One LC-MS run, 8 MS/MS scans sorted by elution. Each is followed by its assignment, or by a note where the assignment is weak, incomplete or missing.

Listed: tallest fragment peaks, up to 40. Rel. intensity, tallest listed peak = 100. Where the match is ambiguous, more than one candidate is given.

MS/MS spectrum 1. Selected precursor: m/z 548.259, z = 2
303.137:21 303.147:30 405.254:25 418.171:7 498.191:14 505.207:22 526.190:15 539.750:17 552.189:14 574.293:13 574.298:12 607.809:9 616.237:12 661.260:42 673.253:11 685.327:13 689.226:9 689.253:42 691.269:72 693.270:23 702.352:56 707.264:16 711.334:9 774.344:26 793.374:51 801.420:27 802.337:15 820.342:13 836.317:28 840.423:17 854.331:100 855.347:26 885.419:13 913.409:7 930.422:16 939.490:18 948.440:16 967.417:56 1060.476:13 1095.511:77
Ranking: no peptide assigned

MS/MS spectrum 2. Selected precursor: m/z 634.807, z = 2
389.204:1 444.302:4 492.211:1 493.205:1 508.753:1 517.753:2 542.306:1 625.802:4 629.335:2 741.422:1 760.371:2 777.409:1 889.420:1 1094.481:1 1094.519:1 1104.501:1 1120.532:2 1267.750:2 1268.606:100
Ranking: no reliable match

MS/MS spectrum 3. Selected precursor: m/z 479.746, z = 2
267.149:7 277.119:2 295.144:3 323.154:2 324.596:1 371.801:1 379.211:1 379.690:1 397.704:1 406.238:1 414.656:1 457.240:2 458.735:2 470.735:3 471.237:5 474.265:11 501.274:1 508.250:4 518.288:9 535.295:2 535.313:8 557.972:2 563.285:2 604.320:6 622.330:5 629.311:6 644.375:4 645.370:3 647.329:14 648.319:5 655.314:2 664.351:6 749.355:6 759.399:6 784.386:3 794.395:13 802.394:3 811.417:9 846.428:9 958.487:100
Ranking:
* FFEGFRR (confidence 85%)
Peak identities: 267.15 (a2); 295.14 (b2); 397.70 (y6-NH3++); 470.74 (p-H2O++); 471.24 (p-NH3++); 518.29 (y4-NH3); 535.31 (y4); 647.33 (y5-NH3); 664.35 (y5); 784.39 (b6); 794.40 (y6-NH3); 811.42 (y6); 958.49 (p)

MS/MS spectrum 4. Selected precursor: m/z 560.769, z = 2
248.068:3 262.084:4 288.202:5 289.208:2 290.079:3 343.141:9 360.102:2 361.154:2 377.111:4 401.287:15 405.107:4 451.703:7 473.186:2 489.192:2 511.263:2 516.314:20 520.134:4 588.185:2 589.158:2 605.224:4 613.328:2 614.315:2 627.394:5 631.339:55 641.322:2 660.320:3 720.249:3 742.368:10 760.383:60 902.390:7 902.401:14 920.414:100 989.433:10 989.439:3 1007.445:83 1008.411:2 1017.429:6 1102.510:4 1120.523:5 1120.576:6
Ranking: none found

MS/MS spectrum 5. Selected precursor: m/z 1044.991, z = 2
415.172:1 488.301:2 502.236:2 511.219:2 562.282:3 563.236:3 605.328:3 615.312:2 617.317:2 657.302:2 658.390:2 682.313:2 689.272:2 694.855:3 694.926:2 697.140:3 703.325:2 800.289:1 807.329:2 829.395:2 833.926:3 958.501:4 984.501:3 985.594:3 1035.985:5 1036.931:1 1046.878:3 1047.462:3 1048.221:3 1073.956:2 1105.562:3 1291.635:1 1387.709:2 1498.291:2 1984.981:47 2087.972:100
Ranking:
* DDLANGDPGEFNADGLGAGKR (confidence 65%)
* DDLANGDPGQFNADGLGAGKR as its M+1 isotope (confidence 20%)
The fragments do not clearly separate these candidates.
Peak identities (first sequence): 488.30 (y5); 511.22 (b5-H2O); 658.39 (y7); 694.86 (y14++); 829.40 (y17-NH3++); 958.50 (y10); 1035.99 (p-H2O++); 1105.56 (y11); 1291.64 (y13)

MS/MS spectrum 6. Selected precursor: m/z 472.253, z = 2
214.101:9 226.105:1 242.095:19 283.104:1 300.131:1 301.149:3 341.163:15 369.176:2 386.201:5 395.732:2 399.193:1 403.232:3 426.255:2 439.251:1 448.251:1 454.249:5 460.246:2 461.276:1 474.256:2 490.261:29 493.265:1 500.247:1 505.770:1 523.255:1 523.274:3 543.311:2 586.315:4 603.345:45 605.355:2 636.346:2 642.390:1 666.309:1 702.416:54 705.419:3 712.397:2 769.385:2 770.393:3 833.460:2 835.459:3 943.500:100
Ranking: not identified

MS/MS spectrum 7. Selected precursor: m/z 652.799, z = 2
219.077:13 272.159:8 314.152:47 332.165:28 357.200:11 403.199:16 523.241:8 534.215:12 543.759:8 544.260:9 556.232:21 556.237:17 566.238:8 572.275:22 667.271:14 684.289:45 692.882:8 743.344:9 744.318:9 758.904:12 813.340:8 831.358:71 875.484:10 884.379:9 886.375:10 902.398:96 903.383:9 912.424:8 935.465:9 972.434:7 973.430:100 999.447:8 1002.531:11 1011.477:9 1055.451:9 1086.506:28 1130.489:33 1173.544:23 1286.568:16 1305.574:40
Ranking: not identified

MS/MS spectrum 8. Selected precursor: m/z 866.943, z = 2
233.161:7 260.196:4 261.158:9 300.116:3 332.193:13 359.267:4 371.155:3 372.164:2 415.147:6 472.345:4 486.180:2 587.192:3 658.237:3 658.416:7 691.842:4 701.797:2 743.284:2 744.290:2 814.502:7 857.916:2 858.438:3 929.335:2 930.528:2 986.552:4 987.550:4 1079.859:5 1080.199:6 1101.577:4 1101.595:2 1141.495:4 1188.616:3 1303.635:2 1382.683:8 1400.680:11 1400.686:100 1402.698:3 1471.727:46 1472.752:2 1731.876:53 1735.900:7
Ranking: no confident match

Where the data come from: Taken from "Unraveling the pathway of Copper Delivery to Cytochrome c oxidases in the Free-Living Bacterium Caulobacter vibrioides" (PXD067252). The origin of the sample is Caulobacter vibrioides NA1000. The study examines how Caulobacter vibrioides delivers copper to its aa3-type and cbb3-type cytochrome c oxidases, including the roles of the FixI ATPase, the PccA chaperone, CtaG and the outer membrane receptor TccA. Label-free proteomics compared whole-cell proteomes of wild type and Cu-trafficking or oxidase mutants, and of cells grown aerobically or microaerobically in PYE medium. Experimental condition: strain: NA1000; material: whole cells. Protease: trypsin. Mass spectrometer used: timsTOF Pro.